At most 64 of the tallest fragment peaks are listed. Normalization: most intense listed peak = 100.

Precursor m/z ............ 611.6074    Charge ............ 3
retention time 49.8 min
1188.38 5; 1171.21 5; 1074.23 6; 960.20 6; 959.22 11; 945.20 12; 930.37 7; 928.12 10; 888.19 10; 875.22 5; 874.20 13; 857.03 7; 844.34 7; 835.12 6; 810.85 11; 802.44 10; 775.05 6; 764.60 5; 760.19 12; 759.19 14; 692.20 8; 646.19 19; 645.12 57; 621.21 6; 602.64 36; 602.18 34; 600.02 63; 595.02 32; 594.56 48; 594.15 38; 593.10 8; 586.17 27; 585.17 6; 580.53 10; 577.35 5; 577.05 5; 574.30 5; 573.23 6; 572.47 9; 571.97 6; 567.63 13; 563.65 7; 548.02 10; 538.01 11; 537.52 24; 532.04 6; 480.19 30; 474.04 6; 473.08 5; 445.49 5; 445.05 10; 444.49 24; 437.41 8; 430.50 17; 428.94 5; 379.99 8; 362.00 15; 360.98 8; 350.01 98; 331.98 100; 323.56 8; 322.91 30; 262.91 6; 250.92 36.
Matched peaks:
mz,ion
548.02,y5
645.12,y6
322.91,y6^2
759.19,y7
379.99,y7^2
874.20,y8
437.41,y8^2
945.20,y9
473.08,y9^2
810.85,y14^2
775.05,b6
888.19,b7
444.49,b7^2
959.22,b8
480.19,b8^2
1074.23,b9
537.52,b9^2
1188.38,b10
594.56,b10^2
764.60,b13^2
602.18,y11-H2O^2
331.98,a3
586.17,b10-NH3^2 or b10-H2O^2
646.19,y6 M+1
875.22,y8 M+1
960.20,b8 M+1
First choice: DPFDHYLADNPNESAK
ID confidence: 0.99
PTMs: none; Molecular formula: C80H113N21O29; Calculated mass: 1831.8013 Da; Matched intensity: 49%; Backbone bonds with an ion: 8 of 15; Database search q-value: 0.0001

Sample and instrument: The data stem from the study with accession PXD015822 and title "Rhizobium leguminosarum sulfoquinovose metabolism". Sample species: Rhizobium cf. leguminosarum. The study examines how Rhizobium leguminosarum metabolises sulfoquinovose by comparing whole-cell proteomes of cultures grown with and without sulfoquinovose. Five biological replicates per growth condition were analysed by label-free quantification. Sample conditions: material: whole cell lysate; treatment: sulfoquinovose. The digesting enzyme was trypsin. For these measurements the instrument was LTQ Orbitrap Elite and fragmentation was done by CID. Low-resolution MS/MS; allow 0.5 m/z on fragment masses.